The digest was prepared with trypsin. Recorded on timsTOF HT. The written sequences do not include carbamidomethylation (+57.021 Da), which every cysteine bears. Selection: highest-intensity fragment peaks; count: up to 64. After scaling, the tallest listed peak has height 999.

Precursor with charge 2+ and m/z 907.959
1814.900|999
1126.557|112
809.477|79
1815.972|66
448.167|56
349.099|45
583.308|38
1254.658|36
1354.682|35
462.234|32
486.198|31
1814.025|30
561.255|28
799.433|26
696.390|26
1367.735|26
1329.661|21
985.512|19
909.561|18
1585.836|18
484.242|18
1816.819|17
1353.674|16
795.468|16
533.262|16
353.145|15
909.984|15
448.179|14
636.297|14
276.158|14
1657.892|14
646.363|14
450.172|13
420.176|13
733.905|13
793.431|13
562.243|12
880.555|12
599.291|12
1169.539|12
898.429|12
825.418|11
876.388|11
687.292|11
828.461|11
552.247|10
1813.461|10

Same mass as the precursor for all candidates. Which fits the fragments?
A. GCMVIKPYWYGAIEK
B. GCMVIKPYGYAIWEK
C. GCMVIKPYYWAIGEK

Selected: B, GCMVIKPYGYAIWEK. The matched b and y ions number 9 for A, 13 for B and 9 for C.

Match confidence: 99%
Peak identities: 276.16 [y2] | 349.10 [b3] | 420.18 [a4] | 448.17 [b4] | 462.23 [y3] | 552.25 [internal PYGYA] | 561.26 [b5] | 646.36 [y5] | 733.91 [y12²⁺] | 799.43 [y13²⁺] | 1126.56 [y9] | 1169.54 [b10] | 1254.66 [y10] | 1353.67 [b12] | 1367.74 [y11] | 1814.90 [prec]